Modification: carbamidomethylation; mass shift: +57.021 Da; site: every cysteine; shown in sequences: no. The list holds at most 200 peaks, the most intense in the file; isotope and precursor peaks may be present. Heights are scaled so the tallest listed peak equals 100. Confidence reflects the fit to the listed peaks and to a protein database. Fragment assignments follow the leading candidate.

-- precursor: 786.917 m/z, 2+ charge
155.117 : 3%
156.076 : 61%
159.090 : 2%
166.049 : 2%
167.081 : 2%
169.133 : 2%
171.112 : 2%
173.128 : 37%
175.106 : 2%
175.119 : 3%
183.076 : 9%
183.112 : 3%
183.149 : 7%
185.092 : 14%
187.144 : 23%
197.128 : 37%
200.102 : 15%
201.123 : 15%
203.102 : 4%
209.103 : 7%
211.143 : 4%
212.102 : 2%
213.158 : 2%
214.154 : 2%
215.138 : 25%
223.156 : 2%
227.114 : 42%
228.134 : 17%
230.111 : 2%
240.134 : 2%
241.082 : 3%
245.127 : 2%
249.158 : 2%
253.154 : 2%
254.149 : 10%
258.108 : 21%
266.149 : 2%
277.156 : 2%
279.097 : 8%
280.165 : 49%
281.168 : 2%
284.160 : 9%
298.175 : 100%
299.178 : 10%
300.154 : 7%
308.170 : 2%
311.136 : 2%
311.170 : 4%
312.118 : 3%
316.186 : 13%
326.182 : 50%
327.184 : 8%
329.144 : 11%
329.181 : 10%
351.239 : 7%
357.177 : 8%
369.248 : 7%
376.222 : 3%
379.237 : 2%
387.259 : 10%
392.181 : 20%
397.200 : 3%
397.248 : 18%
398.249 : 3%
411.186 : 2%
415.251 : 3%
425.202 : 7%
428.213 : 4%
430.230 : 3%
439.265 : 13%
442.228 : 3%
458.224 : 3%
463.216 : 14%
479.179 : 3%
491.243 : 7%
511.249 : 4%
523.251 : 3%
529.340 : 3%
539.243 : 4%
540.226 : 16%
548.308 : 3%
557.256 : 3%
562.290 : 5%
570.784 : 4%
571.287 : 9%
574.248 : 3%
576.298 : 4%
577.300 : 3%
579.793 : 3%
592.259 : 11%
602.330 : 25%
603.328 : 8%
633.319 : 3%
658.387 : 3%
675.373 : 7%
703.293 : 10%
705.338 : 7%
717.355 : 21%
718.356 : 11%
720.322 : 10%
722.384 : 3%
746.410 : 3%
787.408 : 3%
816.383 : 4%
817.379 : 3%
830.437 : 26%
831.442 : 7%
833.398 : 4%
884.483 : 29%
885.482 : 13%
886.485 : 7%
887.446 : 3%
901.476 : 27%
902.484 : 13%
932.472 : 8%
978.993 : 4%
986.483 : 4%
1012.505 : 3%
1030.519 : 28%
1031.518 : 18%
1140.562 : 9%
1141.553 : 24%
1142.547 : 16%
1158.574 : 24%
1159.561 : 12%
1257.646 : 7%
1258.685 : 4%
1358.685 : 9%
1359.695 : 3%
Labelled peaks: y1 = 156.076, y2 = 227.114, y3 = 326.182, y4 = 439.265, y5 = 602.330, y6 = 717.355, y7 = 830.437, y8 = 901.476, y9 = 1030.519, y10 = 1158.574, y10²⁺ = 579.793, y11 = 1257.646, y12 = 1358.685, b2 = 215.138, b3 = 316.186, b4 = 415.251, y2-H2O = 209.103, y3-H2O = 308.170, y9-H2O = 1012.505, y10-H2O = 1140.562, y10-NH3 = 1141.553, y10-H2O²⁺ = 570.784, b2-H2O = 197.128, b3-H2O = 298.175, b4-H2O = 397.248, a2 = 187.144, a4 = 387.259, int(VA) = 171.112, int(TV-CO) = 173.128, int(TT-CO) = 175.106, int(TV-H2O) = 183.112, int(TT-H2O) = 185.092, int(TV) = 201.123, int(TT) = 203.102, int(IV) = 213.158, int(VQ) = 228.134, int(QE-CO) = 230.111, int(YI-CO) = 249.158, int(QE) = 258.108, int(YI) = 277.156, int(DY) = 279.097, int(AID) = 300.154, int(QEA-H2O) = 311.136, int(TVQ-H2O) = 311.170, int(QEA) = 329.144, int(TVQ) = 329.181, int(VQE) = 357.177, int(YIV) = 376.222, int(IDY) = 392.181, int(VQEA) = 428.213, int(TTVQ) = 430.230, int(QEAI) = 442.228, int(TVQE) = 458.224, int(AIDY) = 463.216, b3-H2O iso1 = 299.178, y3 iso1 = 327.184, b4-H2O iso1 = 398.249, y5 iso1 = 603.328, y6 iso1 = 718.356, y7 iso1 = 831.442, y8 iso1 = 902.484, y9 iso1 = 1031.518, y10-NH3 iso1 = 1142.547, y12 iso1 = 1359.695
Match: ITTVQEAIDYIVAH
Estimated confidence: 99%
Mods: none
Chemical formula: C71H113N17O23
Explained intensity: 71%
Bond coverage: 12 of 13
Protein match: Acyl carrier protein 1 (acpP1, O54439)
Residues: 63-76
Species: Pseudomonas aeruginosa
Termini: one end was not made by the enzyme
Order not shown by the fragments: I1-T2

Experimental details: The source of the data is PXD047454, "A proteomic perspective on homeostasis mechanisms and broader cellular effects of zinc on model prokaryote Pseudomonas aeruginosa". The specimen is from Pseudomonas aeruginosa PAO1. Proteomic study of how zinc availability affects Pseudomonas aeruginosa, comparing cultures grown in M9 minimal medium with or without 14.2 µM added Zn2+. Strain MPAO1 and a cntM knockout unable to make the zinc-complexing metabolite pseudopaline were used, with biological triplicates analysed by both DDA and DIA. The sample: material: cells; medium: M9 minimal medium; time: 16 h (mid-log phase). Protease used: trypsin. Acquisition was done on Q Exactive.